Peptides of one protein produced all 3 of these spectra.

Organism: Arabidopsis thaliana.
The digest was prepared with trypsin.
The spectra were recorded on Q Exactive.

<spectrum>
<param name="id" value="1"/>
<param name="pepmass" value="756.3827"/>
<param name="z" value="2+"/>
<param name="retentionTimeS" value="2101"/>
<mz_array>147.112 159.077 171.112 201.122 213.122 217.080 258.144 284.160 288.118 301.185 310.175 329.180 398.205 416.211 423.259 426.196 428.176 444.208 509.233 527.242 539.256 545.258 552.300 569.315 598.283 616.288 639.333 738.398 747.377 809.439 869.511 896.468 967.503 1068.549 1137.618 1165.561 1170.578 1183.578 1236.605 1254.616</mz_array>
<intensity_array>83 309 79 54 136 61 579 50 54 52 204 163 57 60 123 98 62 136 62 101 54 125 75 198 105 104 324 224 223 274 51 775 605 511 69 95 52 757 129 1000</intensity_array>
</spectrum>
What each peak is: 147.112 y1 +K; 310.175 y2 +Y; 423.259 y3 +I; 552.300 y4 +E; 639.333 y5 +S; 738.398 y6 +V; 809.439 y7 +A; 896.468 y8 +S; 967.503 y9 +A; 1068.549 y10 +T; 1183.578 y11 +D; 1254.616 y12 +A; 159.077 b2 +TG; 258.144 b3 +V; 329.180 b4 +A; 444.208 b5 +D; 545.258 b6 +T; 616.288 b7 +A; 1165.561 y11-H2O; 1236.605 y12-H2O; 426.196 b5-H2O; 527.242 b6-H2O; 598.283 b7-H2O; 301.185 a4; 416.211 a5; 747.377 precursor-H2O^2; 171.112 int. VA; 217.080 int. DT; 288.118 int. ADT
Assignment: TGVADTASAVSEIYK
Confidence: 99%

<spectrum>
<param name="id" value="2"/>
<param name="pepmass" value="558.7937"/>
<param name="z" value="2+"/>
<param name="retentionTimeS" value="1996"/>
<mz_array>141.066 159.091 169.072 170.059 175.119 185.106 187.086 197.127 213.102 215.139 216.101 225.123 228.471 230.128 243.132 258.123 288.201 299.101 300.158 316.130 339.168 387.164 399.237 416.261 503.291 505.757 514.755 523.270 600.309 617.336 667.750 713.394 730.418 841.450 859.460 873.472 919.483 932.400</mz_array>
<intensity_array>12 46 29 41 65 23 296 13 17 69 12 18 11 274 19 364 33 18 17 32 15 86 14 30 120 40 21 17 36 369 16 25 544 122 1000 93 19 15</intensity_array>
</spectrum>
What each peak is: 175.119 y1 +R; 288.201 y2 +I; 416.261 y3 +Q; 503.291 y4 +S; 617.336 y5 +N; 730.418 y6 +L; 859.460 y7 +E; 523.270 y8^2 +W; 258.123 b2 +AW; 387.164 b3 +E; 399.237 y3-NH3; 600.309 y5-NH3; 713.394 y6-NH3; 841.450 y7-H2O; 514.755 y8-NH3^2; 230.128 a2; 215.139 int. EL-CO; 225.123 int. EL-H2O; 243.132 int. EL; 316.130 int. WE; 159.091 immonium W
Assignment: AWELNSQIR
Confidence: 99%

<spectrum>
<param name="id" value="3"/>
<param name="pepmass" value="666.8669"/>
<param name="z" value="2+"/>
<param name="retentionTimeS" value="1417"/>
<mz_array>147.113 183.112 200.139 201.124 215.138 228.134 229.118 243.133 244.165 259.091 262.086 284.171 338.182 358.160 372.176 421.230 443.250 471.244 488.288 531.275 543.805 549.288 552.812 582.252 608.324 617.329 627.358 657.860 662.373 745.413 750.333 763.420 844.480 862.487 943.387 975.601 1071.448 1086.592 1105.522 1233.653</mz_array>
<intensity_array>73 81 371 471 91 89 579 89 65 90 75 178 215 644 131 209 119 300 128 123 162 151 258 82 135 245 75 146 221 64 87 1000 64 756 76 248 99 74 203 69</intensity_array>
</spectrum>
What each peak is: 147.113 y1 +K; 284.171 y2 +H; 421.230 y3 +H; 549.288 y4 +Q; 662.373 y5 +L; 763.420 y6 +T; 862.487 y7 +V; 488.288 y8^2 +L; 552.812 y9^2 +E; 1233.653 y10 +E; 617.329 y10^2; 229.118 b2 +VE; 358.160 b3 +E; 471.244 b4 +L; 531.275 y4-H2O; 745.413 y6-H2O; 844.480 y7-H2O; 543.805 y9-H2O^2; 608.324 y10-H2O^2; 201.124 a2; 443.250 a4; 657.860 precursor-H2O^2; 215.138 int. TL; 243.133 int. EL; 259.091 int. EE; 372.176 int. EEL
Assignment: VEELVTLQHHK
Confidence: 99%

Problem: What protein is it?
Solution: Kinetochore protein NDC80 homolog (NDC80, Q9M1G5).

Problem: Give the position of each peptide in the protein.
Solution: AWELNSQIR (342-350), VEELVTLQHHK (416-426), TGVADTASAVSEIYK (545-559).

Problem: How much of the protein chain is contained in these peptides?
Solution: Covered residues: 35/568 (6%).